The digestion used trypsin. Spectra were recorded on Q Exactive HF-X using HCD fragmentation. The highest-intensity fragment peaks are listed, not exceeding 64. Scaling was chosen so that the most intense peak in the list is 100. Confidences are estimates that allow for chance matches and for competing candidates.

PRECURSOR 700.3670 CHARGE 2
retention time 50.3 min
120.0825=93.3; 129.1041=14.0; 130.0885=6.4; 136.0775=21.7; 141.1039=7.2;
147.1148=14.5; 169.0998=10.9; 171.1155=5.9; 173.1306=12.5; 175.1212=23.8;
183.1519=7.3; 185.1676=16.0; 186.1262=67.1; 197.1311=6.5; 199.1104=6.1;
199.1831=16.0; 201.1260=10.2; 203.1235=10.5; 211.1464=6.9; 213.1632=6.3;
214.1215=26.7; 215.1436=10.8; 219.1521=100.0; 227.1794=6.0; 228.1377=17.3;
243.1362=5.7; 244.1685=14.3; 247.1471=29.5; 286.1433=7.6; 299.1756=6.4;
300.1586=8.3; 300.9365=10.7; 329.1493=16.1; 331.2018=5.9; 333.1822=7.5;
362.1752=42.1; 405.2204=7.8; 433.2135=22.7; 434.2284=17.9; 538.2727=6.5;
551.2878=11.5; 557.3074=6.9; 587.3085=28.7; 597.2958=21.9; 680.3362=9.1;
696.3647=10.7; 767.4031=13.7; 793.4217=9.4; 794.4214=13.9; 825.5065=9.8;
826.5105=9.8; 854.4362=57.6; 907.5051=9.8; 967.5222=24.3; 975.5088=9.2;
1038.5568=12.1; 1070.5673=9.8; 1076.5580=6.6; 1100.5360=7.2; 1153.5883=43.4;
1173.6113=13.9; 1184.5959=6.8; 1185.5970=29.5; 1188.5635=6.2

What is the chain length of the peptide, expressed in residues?
The peptide is 13 residues long.

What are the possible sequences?
* FVDAISAVYTADK 0.99

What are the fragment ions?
{"a2": 219.1521, "imm(F)": 120.0825, "y8": 854.4362, "y11": 1153.5883, "b3": 362.1752, "b2": 247.1471, "y9": 967.5222, "b4": 433.2135, "y5": 597.2958, "imm(Y)": 136.0775, "y4": 434.2284, "y1": 147.1148, "y1-H2O": 129.1041, "y7": 767.4031, "int(IS-CO)": 173.1306, "y10": 1038.5568, "y6": 696.3647, "int(IS)": 201.1260, "int(DAI)": 300.1586, "a4": 405.2204, "int(VDA)": 286.1433, "y3": 333.1822, "y1-NH3": 130.0885, "int(AV)": 171.1155}
Probable second peptide in the scan: NVDYLIEYGSPK (2+, m/z 699.36): b2 214.1215, y2 244.1685, b3 329.1493, y3 331.2018, y5 551.2878, y6 680.3362, y7 793.4217, y10 1184.5959